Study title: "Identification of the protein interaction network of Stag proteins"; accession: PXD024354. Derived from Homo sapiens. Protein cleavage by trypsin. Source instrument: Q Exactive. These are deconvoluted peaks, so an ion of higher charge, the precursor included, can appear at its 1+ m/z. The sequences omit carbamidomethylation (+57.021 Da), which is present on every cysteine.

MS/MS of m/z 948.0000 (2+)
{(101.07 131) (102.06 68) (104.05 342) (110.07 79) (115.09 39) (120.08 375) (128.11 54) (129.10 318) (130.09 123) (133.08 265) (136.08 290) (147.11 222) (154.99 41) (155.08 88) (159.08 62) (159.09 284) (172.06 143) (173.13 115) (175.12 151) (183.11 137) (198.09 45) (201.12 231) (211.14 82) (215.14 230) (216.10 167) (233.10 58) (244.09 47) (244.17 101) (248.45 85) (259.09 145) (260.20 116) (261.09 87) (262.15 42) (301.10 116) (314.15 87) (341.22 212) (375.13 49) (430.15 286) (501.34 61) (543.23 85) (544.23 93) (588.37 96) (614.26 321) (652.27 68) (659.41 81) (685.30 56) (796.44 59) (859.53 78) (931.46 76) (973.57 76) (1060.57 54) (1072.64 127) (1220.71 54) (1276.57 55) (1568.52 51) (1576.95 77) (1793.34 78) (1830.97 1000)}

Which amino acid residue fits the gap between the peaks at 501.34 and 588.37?
It works out to 87.03, which fits serine (S) (residue mass 87.03).

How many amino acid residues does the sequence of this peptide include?
A total of 17 residues.

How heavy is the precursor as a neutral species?
The expression (m/z − 1.00728) × 2 evaluates to 1893.985 Da.

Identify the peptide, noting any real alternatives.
{"VTMENTFVNSLASQIIK": "99%"}

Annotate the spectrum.
147.11 (y1), 260.20 (y2), 501.34 (y4), 588.37 (y5), 659.41 (y6), 859.53 (y8), 973.57 (y9), 1072.64 (y10), 201.12 (b2), 129.10 (y1-H2O), 130.09 (y1-NH3), 183.11 (b2-H2O), 314.15 (b3-H2O), 173.13 (a2), 375.13 (int(MEN)), 101.07 (immonium Q), 102.06 (immonium E), 104.05 (immonium M), 120.08 (immonium F)

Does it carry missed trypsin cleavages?
Zero.

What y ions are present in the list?
y1, y2, y4, y5, y6, y8, y9 and y10.

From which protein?
HEAT repeat-containing protein 1 (HEATR1, Q9H583), residues 272 to 288.

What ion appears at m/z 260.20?
The peak at m/z 260.20 comes from y2, that is, the last 2 residues (IK), charge 1+.